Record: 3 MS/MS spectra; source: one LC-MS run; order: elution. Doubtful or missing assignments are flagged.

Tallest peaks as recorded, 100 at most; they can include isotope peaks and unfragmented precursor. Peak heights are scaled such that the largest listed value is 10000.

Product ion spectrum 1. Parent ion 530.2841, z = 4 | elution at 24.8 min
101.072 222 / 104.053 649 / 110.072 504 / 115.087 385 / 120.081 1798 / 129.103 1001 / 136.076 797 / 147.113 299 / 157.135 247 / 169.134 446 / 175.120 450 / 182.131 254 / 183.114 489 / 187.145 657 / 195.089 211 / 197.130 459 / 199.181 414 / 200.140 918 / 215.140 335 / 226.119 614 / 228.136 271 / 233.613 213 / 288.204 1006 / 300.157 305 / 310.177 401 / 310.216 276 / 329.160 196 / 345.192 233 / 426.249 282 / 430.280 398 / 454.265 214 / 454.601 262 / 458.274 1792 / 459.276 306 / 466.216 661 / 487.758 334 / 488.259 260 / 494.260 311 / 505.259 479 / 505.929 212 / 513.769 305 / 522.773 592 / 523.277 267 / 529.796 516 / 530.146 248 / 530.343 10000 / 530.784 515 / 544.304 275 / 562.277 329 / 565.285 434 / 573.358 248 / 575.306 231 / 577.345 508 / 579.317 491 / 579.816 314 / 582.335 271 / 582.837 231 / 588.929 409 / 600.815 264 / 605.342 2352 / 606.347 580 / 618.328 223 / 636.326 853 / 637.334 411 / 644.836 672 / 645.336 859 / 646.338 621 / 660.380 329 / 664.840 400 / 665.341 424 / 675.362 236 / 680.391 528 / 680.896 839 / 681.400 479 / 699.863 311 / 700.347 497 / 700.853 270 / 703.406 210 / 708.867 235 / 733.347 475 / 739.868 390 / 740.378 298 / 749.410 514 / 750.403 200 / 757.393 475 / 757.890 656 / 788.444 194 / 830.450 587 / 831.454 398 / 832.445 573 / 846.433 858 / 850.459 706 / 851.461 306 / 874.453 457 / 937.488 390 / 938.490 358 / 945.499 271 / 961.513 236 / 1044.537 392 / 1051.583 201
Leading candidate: RSTIFPQMIGHTLAVHD[Dehydrated]GR (tentative); else RSTIFPQMIGHTIAVHD[Dehydrated]GR (tentative)
I/L variants: identical fragment masses.
Ions assigned under the best match: {"175.120": "y(1)", "329.160": "y(3)", "466.216": "y(4)", "233.613": "y(4)++", "565.285": "y(5)", "636.326": "y(6)", "749.410": "y(7)", "850.459": "y(8)", "494.260": "y(9)++", "1044.537": "y(10)", "522.773": "y(10)++", "579.317": "y(11)++", "644.836": "y(12)++", "708.867": "y(13)++", "757.393": "y(14)++", "505.259": "y(14)+++", "345.192": "b(3)", "458.274": "b(4)", "605.342": "b(5)", "830.450": "b(7)", "961.513": "b(8)", "832.445": "y(8)-H2O", "513.769": "y(10)-H2O++", "699.863": "y(13)-H2O++", "700.347": "y(13)-NH3++", "430.280": "a(4)", "577.345": "a(5)", "187.145": "internal TI-CO", "195.089": "internal GH", "197.130": "internal TI-H2O", "215.140": "internal TI", "226.119": "internal PQ", "101.072": "imm(Q)", "104.053": "imm(M)", "110.072": "imm(H)", "120.081": "imm(F)", "459.276": "b(4) iso1", "523.277": "y(10)++ iso1", "579.816": "y(11)++ iso1", "606.347": "b(5) iso1", "637.334": "y(6) iso1", "645.336": "y(12)++ iso1", "700.853": "y(13)-NH3++ iso1", "757.890": "y(14)++ iso1", "831.454": "b(7) iso1", "851.461": "y(8) iso1"}

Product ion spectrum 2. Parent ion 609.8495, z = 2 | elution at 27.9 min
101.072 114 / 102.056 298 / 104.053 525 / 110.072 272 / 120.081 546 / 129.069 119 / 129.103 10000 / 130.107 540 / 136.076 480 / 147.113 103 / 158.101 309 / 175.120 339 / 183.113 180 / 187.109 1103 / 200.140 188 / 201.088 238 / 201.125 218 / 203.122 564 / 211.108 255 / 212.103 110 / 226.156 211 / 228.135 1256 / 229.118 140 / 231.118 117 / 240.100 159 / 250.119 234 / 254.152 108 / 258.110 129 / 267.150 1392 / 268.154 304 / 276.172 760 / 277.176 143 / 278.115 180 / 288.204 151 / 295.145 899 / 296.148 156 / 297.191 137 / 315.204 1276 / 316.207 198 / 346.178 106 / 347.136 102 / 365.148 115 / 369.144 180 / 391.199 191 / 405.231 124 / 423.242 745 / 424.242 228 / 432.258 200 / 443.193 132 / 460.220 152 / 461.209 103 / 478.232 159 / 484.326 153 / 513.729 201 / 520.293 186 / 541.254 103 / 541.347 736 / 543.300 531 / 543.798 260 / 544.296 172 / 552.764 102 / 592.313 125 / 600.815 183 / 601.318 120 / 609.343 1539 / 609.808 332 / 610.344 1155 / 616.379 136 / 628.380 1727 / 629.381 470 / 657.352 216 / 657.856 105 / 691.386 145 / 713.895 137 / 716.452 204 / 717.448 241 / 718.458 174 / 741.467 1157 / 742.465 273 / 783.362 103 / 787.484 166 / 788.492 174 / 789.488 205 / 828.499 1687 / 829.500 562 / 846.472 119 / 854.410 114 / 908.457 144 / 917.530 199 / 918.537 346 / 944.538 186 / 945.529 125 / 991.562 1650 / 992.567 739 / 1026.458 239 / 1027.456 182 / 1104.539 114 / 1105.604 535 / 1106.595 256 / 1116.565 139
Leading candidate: INYSLSGPVLR (firm)
Ions assigned: {"175.120": "y(1)", "288.204": "y(2)", "484.326": "y(4)", "541.347": "y(5)", "628.380": "y(6)", "741.467": "y(7)", "828.499": "y(8)", "991.562": "y(9)", "1105.604": "y(10)", "228.135": "b(2)", "391.199": "b(3)", "478.232": "b(4)", "211.108": "b(2)-NH3", "460.220": "b(4)-H2O", "461.209": "b(4)-NH3", "200.140": "a(2)", "254.152": "internal GPV", "347.136": "internal NYS-H2O", "365.148": "internal NYS", "136.076": "imm(Y)", "629.381": "y(6) iso1", "742.465": "y(7) iso1", "829.500": "y(8) iso1", "992.567": "y(9) iso1"}

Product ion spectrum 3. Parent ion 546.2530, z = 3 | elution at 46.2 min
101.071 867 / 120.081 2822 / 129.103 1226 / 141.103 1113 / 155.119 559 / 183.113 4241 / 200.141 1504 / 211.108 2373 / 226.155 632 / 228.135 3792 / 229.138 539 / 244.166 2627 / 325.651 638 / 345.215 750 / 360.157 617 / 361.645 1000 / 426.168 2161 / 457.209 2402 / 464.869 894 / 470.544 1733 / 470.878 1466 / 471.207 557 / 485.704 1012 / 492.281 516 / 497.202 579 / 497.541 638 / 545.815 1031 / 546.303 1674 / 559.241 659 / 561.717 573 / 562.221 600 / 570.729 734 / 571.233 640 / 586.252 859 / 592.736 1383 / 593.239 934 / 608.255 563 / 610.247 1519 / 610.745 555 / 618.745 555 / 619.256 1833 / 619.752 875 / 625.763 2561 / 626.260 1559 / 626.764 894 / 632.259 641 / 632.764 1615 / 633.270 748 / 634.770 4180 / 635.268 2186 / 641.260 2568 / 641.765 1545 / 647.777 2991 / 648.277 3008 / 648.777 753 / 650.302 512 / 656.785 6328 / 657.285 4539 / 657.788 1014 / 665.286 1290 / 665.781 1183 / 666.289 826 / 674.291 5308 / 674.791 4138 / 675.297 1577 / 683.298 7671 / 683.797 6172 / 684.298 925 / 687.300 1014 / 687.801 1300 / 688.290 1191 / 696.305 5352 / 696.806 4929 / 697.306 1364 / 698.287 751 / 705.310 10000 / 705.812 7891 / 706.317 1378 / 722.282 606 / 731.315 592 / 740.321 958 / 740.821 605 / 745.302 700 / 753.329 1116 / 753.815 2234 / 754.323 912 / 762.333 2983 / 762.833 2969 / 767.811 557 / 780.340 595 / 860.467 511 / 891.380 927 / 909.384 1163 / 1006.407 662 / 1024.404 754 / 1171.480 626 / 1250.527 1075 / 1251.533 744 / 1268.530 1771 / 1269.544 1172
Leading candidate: INPPFDEFFFTPK with a calcium ion in place of two protons (+37.947 Da) (unlocalised) (good)
Ions assigned: {"244.166": "y(2)", "345.215": "y(3)", "492.281": "y(4)", "608.255": "y(9)++", "656.785": "y(10)++", "705.310": "y(11)++", "470.544": "y(11)+++", "762.333": "y(12)++", "228.135": "b(2)", "722.282": "b(6)", "129.103": "y(1)-H2O", "226.155": "y(2)-H2O", "647.777": "y(10)-H2O++", "648.277": "y(10)-NH3++", "696.305": "y(11)-H2O++", "753.329": "y(12)-H2O++", "753.815": "y(12)-NH3++", "211.108": "b(2)-NH3", "200.141": "a(2)", "120.081": "imm(F)", "229.138": "b(2) iso1", "470.878": "y(11)+++ iso1", "648.777": "y(10)-NH3++ iso1", "657.285": "y(10)++ iso1", "657.788": "y(10)++ iso2", "696.806": "y(11)-H2O++ iso1", "697.306": "y(11)-H2O++ iso2", "705.812": "y(11)++ iso1", "706.317": "y(11)++ iso2", "754.323": "y(12)-NH3++ iso1", "762.833": "y(12)++ iso1"}

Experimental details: The biological source of the sample is Desulfofundulus sp. TPOSR. Sample conditions: strain: TPOSR (DSM 110707); genome: GCF_011393055.1; material: cells; treatment: lactate (20 mM) as electron donor; time: mid-exponential phase. Proteins were cut into peptides with trypsin. The mass spectrometer used was Orbitrap Exploris 480, with HCD as the fragmentation method.